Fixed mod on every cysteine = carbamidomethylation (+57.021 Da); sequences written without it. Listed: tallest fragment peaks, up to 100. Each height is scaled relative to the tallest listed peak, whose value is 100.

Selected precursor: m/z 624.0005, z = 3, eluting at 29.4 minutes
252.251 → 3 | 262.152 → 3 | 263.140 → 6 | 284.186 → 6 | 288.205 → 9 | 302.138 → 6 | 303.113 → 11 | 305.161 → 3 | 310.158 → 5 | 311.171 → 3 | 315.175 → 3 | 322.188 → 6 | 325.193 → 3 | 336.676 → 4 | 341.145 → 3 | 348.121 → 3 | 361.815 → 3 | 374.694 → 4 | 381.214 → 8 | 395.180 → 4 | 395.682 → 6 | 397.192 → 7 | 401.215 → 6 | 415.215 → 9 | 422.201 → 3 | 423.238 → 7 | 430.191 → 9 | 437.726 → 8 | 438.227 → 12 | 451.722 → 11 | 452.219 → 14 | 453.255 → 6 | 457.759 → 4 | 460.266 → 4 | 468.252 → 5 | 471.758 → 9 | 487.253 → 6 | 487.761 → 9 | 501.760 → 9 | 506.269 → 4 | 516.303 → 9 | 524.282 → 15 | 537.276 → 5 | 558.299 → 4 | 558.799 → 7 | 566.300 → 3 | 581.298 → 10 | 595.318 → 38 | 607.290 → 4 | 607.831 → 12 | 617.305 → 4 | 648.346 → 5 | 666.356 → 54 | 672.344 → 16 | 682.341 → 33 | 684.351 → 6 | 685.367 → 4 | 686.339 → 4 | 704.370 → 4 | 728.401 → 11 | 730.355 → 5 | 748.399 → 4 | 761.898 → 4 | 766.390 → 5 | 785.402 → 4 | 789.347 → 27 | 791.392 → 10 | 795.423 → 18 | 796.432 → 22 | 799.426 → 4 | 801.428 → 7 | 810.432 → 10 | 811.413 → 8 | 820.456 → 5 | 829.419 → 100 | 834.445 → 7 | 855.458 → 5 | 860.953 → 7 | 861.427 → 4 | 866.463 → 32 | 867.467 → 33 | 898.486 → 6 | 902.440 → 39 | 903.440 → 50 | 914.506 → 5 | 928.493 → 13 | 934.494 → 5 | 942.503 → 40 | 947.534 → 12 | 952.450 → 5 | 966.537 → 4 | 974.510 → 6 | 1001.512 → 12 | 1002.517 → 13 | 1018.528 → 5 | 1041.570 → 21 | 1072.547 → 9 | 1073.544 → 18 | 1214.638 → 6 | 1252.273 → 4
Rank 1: VLHTTGGYLVYAATTFR (confidence 99%)
Modifications: none | Chemical formula: C87H132N22O24 | Mass error: +0.6 ppm | Backbone bonds with an ion: 8 of 16 | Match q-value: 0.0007 | Measured neutral mass: 1868.980 Da | Peptide ends: one end was not made by the enzyme | Residues the ladder does not order: V1-G7, Y11-A12, F16-R17
Peak labels:
322.19: y(2)
423.24: y(3)
524.28: y(4)
595.32: y(5)
928.49: y(8)
666.36: b(7)
829.42: b(8)
415.22: b(8)++
942.50: b(9)
471.76: b(9)++
1041.57: b(10)
305.16: y(2)-NH3
506.27: y(4)-H2O
648.35: b(7)-H2O
811.41: b(8)-H2O
801.43: a(8)
914.51: a(9)

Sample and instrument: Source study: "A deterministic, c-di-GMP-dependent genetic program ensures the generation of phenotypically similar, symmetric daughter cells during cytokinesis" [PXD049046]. The sample was obtained from Myxococcus xanthus. Conditions of this sample: material: cells; treatment: biotin 100 µM and cephalexin 35 µg/ml; time: 4 h; medium: 1% CTT liquid medium; extract: streptavidin enrichment of biotinylated proteins, on-bead tryptic digest. The protease used was trypsin. The fragmentation method was HCD, and the measurements were made on Orbitrap Exploris 480.